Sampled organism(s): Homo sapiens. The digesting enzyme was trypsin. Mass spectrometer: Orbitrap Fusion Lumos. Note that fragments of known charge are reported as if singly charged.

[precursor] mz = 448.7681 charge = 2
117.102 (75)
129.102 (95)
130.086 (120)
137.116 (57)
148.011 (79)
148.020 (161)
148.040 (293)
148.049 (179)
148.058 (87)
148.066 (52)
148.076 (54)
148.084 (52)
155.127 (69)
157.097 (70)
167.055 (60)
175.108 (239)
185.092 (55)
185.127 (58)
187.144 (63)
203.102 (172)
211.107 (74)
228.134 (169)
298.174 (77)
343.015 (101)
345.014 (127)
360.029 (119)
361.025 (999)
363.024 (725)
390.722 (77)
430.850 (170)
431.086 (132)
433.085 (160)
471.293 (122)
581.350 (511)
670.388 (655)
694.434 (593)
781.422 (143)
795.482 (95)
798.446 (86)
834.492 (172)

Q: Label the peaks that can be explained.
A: 155.127 y1+, 581.350 y5+, 694.434 y6+, 795.482 y7+, 203.102 b2+, 137.116 y1-H2O+, 185.092 b2-H2O+, 298.174 b3-H2O+, 175.108 a2+

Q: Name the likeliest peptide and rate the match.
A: TTIAQQVK[Label:13C(6)15N(2)] (0.99)